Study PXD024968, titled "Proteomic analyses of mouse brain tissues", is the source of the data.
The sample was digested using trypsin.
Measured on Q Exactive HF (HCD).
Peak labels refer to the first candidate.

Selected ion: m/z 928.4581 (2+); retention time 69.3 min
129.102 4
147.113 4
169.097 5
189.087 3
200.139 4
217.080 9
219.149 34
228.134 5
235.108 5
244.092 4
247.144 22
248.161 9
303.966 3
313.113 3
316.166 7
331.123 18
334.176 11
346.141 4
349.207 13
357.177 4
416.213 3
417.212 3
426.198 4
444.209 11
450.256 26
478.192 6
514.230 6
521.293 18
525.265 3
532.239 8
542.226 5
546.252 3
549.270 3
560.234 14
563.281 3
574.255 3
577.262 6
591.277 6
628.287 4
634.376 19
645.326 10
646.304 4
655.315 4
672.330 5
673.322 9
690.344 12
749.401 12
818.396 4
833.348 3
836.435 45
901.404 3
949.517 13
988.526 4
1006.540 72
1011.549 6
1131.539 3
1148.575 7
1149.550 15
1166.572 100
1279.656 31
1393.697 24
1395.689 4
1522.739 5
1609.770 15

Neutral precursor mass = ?
Subtract 1.00728 from the m/z and multiply the result by 2: 1854.902 Da.

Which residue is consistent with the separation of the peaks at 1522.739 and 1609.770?
Gap of 87.031 observed, consistent with residue mass 87.032 for serine (S).

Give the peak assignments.
y1: 147.11
y2: 248.16
y3: 349.21
y4: 450.26
y5: 521.29
y6: 634.38
y7: 749.40
y8: 836.44
y9: 949.52
y10: 1006.54
y11: 1166.57
y12: 1279.66
y13: 1393.70
y14: 1522.74
y15: 1609.77
b2: 247.14
b3: 334.18
b5: 577.26
b6: 690.34
y1-H2O: 129.10
y10-H2O: 988.53
y11-NH3: 1149.55
b3-H2O: 316.17
b5-NH3: 560.23
b6-H2O: 672.33
b6-NH3: 673.32
b7-NH3: 833.35
a2: 219.15
int(SE-CO): 189.09
int(NL-CO): 200.14
int(SE): 217.08
int(NL): 228.13
int(FS): 235.11
int(EN): 244.09
int(SEN-H2O): 313.11
int(SEN): 331.12
int(ENL): 357.18
int(SENL): 444.21
int(FSEN): 478.19

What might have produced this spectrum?
VFSENLC(+57.02)GLSDLATTTK, firm, 99%

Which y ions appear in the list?
y1, y2, y3, y4, y5, y6, y7, y8, y9, y10, y11, y12, y13, y14 and y15.

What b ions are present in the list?
b2, b3, b5 and b6.